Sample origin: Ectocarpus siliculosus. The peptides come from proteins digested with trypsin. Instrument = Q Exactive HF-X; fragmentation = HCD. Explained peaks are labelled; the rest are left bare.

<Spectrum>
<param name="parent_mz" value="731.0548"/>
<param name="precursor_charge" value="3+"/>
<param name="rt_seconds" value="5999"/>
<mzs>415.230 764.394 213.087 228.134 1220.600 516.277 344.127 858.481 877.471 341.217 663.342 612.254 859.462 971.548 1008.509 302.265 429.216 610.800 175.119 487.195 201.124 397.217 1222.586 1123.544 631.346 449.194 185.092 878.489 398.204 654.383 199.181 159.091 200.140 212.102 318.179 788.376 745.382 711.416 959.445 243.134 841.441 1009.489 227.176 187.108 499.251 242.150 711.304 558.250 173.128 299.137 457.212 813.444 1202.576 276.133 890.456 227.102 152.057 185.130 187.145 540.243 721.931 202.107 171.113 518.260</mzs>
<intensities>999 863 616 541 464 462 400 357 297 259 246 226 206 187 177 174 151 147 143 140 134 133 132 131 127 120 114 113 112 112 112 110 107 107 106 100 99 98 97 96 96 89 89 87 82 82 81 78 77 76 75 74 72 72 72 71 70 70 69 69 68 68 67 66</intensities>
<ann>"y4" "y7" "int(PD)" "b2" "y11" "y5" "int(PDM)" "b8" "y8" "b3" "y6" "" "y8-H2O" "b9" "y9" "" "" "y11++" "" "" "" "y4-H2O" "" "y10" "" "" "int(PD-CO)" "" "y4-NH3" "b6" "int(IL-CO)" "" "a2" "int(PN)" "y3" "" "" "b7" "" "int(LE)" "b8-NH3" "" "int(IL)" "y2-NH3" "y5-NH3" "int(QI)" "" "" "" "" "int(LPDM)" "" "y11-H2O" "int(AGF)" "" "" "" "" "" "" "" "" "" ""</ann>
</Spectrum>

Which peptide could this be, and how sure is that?
VQILEAGFLPDMITFTPNGK
Estimated confidence: very strong, 99%

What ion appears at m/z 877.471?
You are looking at y8 at m/z 877.471, which corresponds to the last 8 residues (ITFTPNGK), charge 1+.

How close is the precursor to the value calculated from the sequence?
theoretical_mz=731.0538; error=+1.4 ppm.